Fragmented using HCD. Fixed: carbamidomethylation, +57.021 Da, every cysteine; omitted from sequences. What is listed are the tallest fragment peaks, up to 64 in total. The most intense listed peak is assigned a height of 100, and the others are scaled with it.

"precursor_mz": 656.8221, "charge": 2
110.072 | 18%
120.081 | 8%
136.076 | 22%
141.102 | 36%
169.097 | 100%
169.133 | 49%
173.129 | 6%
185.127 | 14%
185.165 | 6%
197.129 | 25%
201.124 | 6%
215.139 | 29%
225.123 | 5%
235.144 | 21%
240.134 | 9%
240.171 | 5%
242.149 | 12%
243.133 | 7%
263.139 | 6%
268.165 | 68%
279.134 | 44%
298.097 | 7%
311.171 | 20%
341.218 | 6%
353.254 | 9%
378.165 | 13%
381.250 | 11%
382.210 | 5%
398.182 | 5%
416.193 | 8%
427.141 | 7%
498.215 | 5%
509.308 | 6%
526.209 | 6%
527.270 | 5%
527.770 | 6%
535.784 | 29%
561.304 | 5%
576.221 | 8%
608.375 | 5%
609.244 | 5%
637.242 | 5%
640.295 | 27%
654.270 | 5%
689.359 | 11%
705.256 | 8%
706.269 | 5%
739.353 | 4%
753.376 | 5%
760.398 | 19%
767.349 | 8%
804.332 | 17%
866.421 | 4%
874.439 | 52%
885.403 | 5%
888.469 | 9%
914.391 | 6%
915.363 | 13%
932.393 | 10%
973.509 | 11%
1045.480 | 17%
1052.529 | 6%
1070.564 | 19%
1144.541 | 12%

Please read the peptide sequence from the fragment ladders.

The uncharged mass of the precursor at m/z 656.8221 (2+) is 1311.630 Da.

Here is the y series, read from the C-terminus and starting from water plus a proton (19.018):
y2 279.134: +260.116 = possibly L/I + M(+15.99), or P + Y (order not shown)
y3 416.193: +137.059 = H
y4 576.221: +160.028 = C(+57.02)
y6 804.332: +228.111 = possibly D + L/I, or E + V, or M + P (order not shown)
y7 932.393: +128.061 = Q
y8 1045.480: +113.087 = L/I
y9 1144.541: +99.061 = V
Step from the last y ion to MH+: 168.10 = possibly A + P (order not shown)

Stepping through the b ions from the N-terminus, beginning from a proton (1.007):
b2 169.097: +168.090 = possibly A + P (order not shown)
b3 268.165: +99.068 = V
b4 381.250: +113.085 = L/I
b5 509.308: +128.058 = Q
b6 608.375: +99.067 = V

Joining the ladders at b 608.375 and y 576.221: 129.05 = E

Combined: [168.090 Da]VLQVECH[260.116 Da]. These steps give only the mass of each gap. L stands for leucine or isoleucine, which have the same mass.

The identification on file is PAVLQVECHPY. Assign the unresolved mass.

The gap of 168.090 is PA, calculated 168.090.
The gap of 260.116 is PY, calculated 260.116.
Its calculated mass is 1311.628 Da, and the precursor gives 1311.630.

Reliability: near certain, 99%
What each peak is: immonium H (110.072), immonium Y (136.076), a(2) (141.102), b(2) (169.097), a(3) (240.171), internal LQ (242.149), b(3) (268.165), y(2) (279.134), internal CH (298.097), internal VLQ (341.218), a(4) (353.254), b(4) (381.250), y(3)-H2O (398.182), y(3) (416.193), internal ECH (427.141), b(5) (509.308), internal VECH (526.209), y(4) (576.221), b(6) (608.375), y(6) (804.332), y(7)-H2O (914.391), y(7)-NH3 (915.363), y(7) (932.393), y(8) (1045.480), y(9) (1144.541)